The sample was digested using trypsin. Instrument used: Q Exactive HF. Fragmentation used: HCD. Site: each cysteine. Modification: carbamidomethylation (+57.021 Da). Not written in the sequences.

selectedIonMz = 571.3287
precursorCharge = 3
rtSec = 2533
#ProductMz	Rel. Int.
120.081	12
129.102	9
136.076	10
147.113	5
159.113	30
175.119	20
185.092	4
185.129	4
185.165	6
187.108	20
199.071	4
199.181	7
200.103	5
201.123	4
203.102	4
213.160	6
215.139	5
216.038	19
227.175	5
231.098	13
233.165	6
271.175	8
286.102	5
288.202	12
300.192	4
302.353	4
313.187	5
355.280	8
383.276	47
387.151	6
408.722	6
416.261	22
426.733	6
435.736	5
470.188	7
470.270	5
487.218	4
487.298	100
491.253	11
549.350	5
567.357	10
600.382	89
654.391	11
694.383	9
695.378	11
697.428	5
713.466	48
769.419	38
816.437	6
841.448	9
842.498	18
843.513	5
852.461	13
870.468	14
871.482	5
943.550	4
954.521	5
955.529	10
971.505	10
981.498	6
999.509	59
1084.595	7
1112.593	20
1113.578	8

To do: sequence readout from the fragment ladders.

Converting the precursor at m/z 571.3287 (3+) to neutral mass gives 1710.964 Da.

The y ions, taken from the C-terminus, build up from water plus a proton (19.018):
y1 175.119: +156.101 = R
y2 288.202: +113.083 = L/I
y3 416.261: +128.059 = Q
y4 487.298: +71.037 = A
y5 600.382: +113.084 = L/I
y6 713.466: +113.084 = L/I
y8 943.550: +230.084 = tentatively E + T, order unknown
Interval from the last y ion to the full peptide (MH+): 768.42 = unidentified residues

With a proton (1.007) as the starting point, the b ladder from the N-terminus reads:
b ion 383.276: +382.269 = unidentified residues
b ion 567.357: +184.081 = tentatively P + S, order unknown
b ion 654.391: +87.034 = S
b ion 769.419: +115.028 = D
b ion 870.468: +101.049 = T
b ion 999.509: +129.041 = E
b ion 1112.593: +113.084 = L/I

What the steps support is {382.269}{184.081}SDTELLAQLR; they leave the rest open. Any L could be I.

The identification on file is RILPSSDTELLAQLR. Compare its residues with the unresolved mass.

382.269 Da is RIL, whose residues add up to 382.269.
184.081 Da is PS, whose residues add up to 184.085.
Peptide mass: 1710.963 Da (calculated).

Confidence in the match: high, 99%
Peak annotations: 175.119 = y1, 185.092 = int. PS, 185.129 = int. LA, 199.181 = int. IL-CO, 200.103 = int. AQ, 203.102 = int. TE-CO, 227.175 = int. IL, 231.098 = int. TE, 271.175 = y2-NH3, 288.202 = y2, 313.187 = int. LAQ, 355.280 = a3, 383.276 = b3, 387.151 = int. PSSD, 416.261 = y3, 426.733 = b8-H2O^2, 435.736 = b8^2, 470.270 = y4-NH3, 487.298 = y4, 491.253 = b9-H2O^2, 549.350 = b5-H2O, 567.357 = b5, 600.382 = y5, 654.391 = b6, 713.466 = y6, 769.419 = b7, 852.461 = b8-H2O, 870.468 = b8, 943.550 = y8, 981.498 = b9-H2O, 999.509 = b9, 1084.595 = a10, 1112.593 = b10